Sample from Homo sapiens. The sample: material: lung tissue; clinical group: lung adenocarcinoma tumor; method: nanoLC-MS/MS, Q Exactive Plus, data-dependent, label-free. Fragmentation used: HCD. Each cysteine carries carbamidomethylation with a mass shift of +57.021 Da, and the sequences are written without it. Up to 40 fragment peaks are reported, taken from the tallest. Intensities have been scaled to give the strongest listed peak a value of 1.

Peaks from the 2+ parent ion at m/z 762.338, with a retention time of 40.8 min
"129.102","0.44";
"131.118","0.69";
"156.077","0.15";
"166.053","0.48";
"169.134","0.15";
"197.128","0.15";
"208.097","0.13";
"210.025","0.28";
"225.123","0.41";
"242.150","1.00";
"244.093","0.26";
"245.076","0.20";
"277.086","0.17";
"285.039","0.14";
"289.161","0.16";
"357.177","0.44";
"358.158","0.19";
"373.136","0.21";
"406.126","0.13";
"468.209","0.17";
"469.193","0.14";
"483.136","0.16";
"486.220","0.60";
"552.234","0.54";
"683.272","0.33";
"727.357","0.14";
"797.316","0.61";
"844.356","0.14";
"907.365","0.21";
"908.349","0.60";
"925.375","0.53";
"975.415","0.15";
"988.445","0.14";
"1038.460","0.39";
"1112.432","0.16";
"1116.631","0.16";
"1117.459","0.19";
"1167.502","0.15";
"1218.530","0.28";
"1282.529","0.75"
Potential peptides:
  LQDEIQNMKEEM[+15.9949] 99%
Matched intensity: 72%
Bond coverage: 8 of 11
Source protein: Vimentin (VIM, P08670)
Position in protein: 365-376
Organism: Homo sapiens
Order taken from the database: L1-Q2, K9-E11
Fragment ions: 166.053 y1; 552.234 y4; 683.272 y5; 797.316 y6; 925.375 y7; 1038.460 y8; 1167.502 y9; 1282.529 y10; 242.150 b2; 357.177 b3; 486.220 b4; 727.357 b6; 277.086 y2-18; 406.126 y3-18; 907.365 y7-18; 908.349 y7-17; 1218.530 y10-64; 225.123 b2-17; 468.209 b4-18; 469.193 b4-17; 244.093 int(QD); 245.076 int(DE); 358.158 int(DEI); 373.136 int(QDE)